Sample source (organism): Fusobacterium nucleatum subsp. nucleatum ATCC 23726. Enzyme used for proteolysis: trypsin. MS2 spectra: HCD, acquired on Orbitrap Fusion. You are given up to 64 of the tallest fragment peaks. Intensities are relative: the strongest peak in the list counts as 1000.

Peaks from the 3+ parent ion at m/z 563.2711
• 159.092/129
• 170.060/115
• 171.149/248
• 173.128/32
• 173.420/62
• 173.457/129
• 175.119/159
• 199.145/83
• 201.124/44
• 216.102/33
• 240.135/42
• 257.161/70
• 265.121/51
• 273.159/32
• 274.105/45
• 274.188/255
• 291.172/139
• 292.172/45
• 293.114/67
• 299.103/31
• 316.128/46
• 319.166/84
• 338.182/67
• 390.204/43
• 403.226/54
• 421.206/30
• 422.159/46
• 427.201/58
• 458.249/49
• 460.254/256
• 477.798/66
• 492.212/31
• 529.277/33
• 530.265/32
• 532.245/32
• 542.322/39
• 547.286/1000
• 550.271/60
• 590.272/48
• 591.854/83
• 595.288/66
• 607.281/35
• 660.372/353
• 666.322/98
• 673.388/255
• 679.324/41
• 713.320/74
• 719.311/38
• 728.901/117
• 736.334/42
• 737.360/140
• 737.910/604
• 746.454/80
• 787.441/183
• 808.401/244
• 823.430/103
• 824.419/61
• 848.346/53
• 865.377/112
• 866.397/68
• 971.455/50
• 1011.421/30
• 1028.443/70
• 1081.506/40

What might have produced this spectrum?
WEKYEEYLSGEVR, probability 0.99

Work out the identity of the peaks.
y5 = 547.29 | y6 = 660.37 | y4 = 460.25 | y2 = 274.19 | y1 = 175.12 | W immonium = 159.09 | b6 = 865.38 | y7 = 823.43 | b7 = 1028.44 | y2-NH3 = 257.16 | internal YE = 293.11 | b3-NH3 = 427.20 | y3 = 403.23 | b6-NH3 = 848.35 | internal YE-CO = 265.12 | b4-NH3 = 590.27 | b2 = 316.13 | internal YEE = 422.16 | internal SGE = 274.11 | internal LS = 201.12 | b5 = 736.33 | y9 = 1081.51 | b5-NH3 = 719.31 | b4 = 607.28 | y5-H2O = 529.28 | internal LS-CO = 173.13 | y5-NH3 = 530.27 | internal EKY = 421.21 | b7-NH3 = 1011.42

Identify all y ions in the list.
y1, y2, y3, y4, y5, y6, y7 and y9.

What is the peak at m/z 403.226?
The peak at m/z 403.226 belongs to y3, i.e. the last 3 residues (EVR), charge 1+.

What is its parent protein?
Pyruvate synthase (nifJ, D5RD18), residues 1131 to 1143.

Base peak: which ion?
m/z 547.286: y5, the last 5 residues (SGEVR), charge 1+.